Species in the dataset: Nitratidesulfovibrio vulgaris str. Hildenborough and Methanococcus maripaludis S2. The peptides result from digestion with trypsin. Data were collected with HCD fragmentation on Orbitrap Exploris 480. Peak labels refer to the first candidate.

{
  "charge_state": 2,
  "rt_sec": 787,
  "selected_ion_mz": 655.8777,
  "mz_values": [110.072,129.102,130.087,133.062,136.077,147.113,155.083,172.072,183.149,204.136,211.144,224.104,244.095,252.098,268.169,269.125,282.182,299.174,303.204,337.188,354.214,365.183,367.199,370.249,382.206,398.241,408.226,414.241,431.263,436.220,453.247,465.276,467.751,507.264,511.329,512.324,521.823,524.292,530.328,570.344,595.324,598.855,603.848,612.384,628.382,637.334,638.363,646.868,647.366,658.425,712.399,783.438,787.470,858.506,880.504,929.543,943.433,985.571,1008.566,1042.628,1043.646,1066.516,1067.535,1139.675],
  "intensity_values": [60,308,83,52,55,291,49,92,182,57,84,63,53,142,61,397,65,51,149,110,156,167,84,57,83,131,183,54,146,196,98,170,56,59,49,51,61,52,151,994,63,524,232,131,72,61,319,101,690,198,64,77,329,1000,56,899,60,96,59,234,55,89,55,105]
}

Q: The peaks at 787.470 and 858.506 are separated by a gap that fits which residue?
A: The gap equals 71.036 and corresponds to alanine (A), which has a residue mass of 71.037.

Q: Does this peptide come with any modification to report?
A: No modification to report.

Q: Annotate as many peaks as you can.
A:
- y1 +K, 147.113
- y3 +GV, 303.204
- y4 +Q, 431.263
- y5 +V, 530.328
- y6 +K, 658.425
- y7 +E, 787.470
- y8 +A, 858.506
- y9 +A, 929.543
- y9(2+), 465.276
- y10 +L, 1042.628
- y10(2+), 521.823
- y11 +P, 1139.675
- y11(2+), 570.344
- y12(2+) +G, 598.855
- b2 +NG, 172.072
- b3 +P, 269.125
- b4 +L, 382.206
- b5 +A, 453.247
- y1-H2O, 129.102
- y1-NH3, 130.087
- b3-NH3, 252.098
- b4-NH3, 365.183
- b5-NH3, 436.220
- a4, 354.214
- precursor-H2O(2+), 646.868
- precursor-NH3(2+), 647.366
- int. GP, 155.083
- int. PL-CO, 183.149
- int. PL, 211.144
- int. PLA, 282.182

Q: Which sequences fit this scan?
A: NGPLAAEKVQGVK 99%

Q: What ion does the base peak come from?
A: m/z 858.506 is identified as y8, representing the last 8 residues (AEKVQGVK), charge 1+.

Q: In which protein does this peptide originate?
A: Elongation factor 2 (fusA, Q6LXI2, Methanococcus maripaludis), residues 577 to 589.

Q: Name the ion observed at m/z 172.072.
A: m/z 172.072 is due to b2, that is, the first 2 residues (NG), charge 1+.

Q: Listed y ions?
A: y1, y3, y4, y5, y6, y7, y8, y9, y10, y11 and y12.